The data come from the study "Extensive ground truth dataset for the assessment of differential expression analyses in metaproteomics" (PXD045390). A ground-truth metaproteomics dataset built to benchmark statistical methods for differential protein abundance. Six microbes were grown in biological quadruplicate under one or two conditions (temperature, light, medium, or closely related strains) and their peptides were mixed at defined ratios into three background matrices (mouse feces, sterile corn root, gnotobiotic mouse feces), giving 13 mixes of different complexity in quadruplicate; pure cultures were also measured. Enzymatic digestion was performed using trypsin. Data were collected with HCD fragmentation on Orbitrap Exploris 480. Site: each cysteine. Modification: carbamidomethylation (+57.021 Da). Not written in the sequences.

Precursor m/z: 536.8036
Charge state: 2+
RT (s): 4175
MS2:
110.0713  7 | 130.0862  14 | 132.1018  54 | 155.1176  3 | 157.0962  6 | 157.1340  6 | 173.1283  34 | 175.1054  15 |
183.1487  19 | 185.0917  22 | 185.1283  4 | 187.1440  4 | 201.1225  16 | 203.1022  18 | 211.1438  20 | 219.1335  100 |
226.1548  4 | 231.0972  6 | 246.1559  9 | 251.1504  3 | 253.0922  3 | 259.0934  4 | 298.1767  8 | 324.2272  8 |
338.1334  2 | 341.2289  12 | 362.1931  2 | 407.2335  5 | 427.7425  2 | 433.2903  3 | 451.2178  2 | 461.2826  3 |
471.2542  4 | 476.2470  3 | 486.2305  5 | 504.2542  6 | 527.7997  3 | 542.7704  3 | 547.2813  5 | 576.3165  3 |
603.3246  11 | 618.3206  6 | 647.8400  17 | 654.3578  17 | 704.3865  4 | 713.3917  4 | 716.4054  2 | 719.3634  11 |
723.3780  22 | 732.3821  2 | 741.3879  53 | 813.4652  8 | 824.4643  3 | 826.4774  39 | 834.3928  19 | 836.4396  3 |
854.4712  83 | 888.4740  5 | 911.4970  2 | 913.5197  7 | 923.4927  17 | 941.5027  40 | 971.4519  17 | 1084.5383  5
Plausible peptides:
#1 AIRPSESLSI (confident)
Mods: none
Formula: C46H81N13O16
Monoisotopic mass: 1071.5924 Da
Backbone bonds with an ion: 6 of 9
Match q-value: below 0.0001
Neutral mass: 1071.593 Da
Residues whose order the peaks leave open: A1-I2, P4-E6
Annotated peaks: {"y2": 219.1335, "b8": 854.4712, "y1": 132.1018, "b7": 741.3879, "b9": 941.5027, "a8": 826.4774, "PS internal": 185.0917, "b7-H2O": 723.3780, "b9-H2O": 923.4927, "b6": 654.3578, "y2-H2O": 201.1225, "b3": 341.2289, "PS-CO internal": 157.0962, "a2": 157.1340, "y8": 888.4740, "b2": 185.1283, "b9++": 471.2542, "a7": 713.3917, "parent-H2O++": 527.7997, "y7": 732.3821, "b8++": 427.7425, "b7-H2O++": 362.1931}
Likely co-fragmented peptide: TTLPLLHDTAATEAR/3 at m/z 537.29, with b2 203.1022, y2 246.1559, y4 476.2470, y5 547.2813, y6 618.3206, y7 719.3634, y8 834.3928, y9 971.4519, y10 1084.5383